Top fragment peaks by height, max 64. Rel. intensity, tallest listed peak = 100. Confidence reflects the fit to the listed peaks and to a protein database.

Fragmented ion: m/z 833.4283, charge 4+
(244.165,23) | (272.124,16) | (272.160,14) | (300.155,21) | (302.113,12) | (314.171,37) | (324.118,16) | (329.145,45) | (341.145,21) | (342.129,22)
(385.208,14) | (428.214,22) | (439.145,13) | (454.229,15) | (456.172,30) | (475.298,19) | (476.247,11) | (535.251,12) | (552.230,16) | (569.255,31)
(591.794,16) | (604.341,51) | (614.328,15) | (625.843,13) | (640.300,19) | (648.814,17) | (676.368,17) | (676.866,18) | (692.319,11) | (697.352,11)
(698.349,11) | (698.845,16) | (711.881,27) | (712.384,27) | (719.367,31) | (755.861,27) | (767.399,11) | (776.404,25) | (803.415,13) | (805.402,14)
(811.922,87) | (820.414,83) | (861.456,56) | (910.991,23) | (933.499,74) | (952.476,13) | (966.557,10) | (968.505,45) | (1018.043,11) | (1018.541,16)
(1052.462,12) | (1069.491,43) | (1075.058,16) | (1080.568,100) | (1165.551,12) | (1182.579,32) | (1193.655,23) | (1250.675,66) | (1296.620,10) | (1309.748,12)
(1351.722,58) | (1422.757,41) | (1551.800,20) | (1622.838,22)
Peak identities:
m/z 475.298: y4
m/z 604.341: y5
m/z 719.367: y6
m/z 820.414: y7
m/z 933.499: y8
m/z 1080.568: y9
m/z 1193.655: y10
m/z 1250.675: y11
m/z 625.843: y11++
m/z 1351.722: y12
m/z 676.368: y12++
m/z 1422.757: y13
m/z 711.881: y13++
m/z 1551.800: y14
m/z 776.404: y14++
m/z 1622.838: y15
m/z 811.922: y15++
m/z 861.456: y16++
m/z 910.991: y17++
m/z 968.505: y18++
m/z 1018.043: y19++
m/z 1075.058: y20++
m/z 341.145: b3
m/z 456.172: b4
m/z 569.255: b5
m/z 697.352: b6
m/z 1069.491: b9
m/z 535.251: b9++
m/z 1182.579: b10
m/z 591.794: b10++
m/z 1296.620: b11
m/z 648.814: b11++
m/z 698.349: b12++
m/z 755.861: b13++
m/z 805.402: b14++
m/z 767.399: y14-H2O++
m/z 803.415: y15-NH3++
m/z 324.118: b3-NH3
m/z 439.145: b4-NH3
m/z 552.230: b5-NH3
m/z 1052.462: b9-NH3
m/z 1165.551: b10-NH3
m/z 640.300: b11-NH3++
m/z 272.124: AEA internal
m/z 272.160: TGL internal
m/z 300.155: DAI internal
m/z 302.113: WD internal
m/z 314.171: VDV internal
m/z 329.145: NVD internal
m/z 342.129: PED internal
m/z 385.208: DVVA internal
m/z 428.214: NVDV internal
m/z 676.866: y12++ iso1
m/z 698.845: b12++ iso1
m/z 712.384: y13++ iso1
m/z 1018.541: y19++ iso1
Best hit: NPEDLKWDAINVDVVAEATGLFLTDETARK
ID confidence: 0.99
Mods: none
Formula: C147H232N38O50
Calculated mass: 3329.6780 Da
Error: +1.8 ppm
Intensity explained: 94%
Source protein: Glyceraldehyde-3-phosphate dehydrogenase (gap, B6ENP0)
Residues: 79-108
Species: Aliivibrio salmonicida
Precursor neutral mass: 3329.684 Da
Order taken from the database: N1-E3, W7-A9, T27-K30

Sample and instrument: Sampled organism(s): Aliivibrio salmonicida LFI1238. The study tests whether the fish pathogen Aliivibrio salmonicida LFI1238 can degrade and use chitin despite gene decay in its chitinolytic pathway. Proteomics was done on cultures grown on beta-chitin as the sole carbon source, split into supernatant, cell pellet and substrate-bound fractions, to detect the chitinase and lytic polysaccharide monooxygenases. Digested with trypsin. Spectra from Q Exactive, fragmentation method HCD.